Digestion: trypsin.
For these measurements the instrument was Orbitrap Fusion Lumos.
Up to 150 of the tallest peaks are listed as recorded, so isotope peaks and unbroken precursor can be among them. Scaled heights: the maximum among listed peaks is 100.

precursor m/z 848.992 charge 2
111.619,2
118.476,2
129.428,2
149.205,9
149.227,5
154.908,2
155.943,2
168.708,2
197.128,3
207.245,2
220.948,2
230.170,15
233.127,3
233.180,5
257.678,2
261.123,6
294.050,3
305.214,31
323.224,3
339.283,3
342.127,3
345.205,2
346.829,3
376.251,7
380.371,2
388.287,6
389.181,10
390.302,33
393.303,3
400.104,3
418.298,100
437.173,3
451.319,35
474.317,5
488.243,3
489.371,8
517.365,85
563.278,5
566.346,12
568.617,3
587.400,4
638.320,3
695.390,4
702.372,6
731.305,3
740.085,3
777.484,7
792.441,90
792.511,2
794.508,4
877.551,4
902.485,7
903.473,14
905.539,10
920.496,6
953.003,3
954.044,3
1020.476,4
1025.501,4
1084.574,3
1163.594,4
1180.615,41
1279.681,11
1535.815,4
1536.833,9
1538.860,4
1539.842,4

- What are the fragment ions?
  {"197.128": "VP internal", "233.127": "PY-CO internal", "261.123": "PY internal", "305.214": "cleaved tag", "342.127": "PED internal", "389.181": "PYQ internal", "390.302": "a1+", "418.298": "b1+", "451.319": "y1+", "489.371": "a2+", "517.365": "b2+", "566.346": "y2+", "695.390": "y3+", "777.484": "b4+", "792.441": "y4+", "902.485": "y5-H2O+", "903.473": "y5-NH3+", "905.539": "b5+", "920.496": "y5+", "1163.594": "y7-NH3+", "1180.615": "y7+", "1279.681": "y8+"}

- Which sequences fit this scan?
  {"[+304.2071]-IVPYQPEDK[+304.2071]": "very high, 99%"}

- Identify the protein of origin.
  Obscurin (Obscn, A2AAJ9), residues 8620 to 8628.

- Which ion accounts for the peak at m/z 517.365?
  mz=517.365; ion=b2+; description=the first 2 residues (IV), charge 1+

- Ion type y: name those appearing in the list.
  y1, y2, y3, y4, y5, y7 and y8.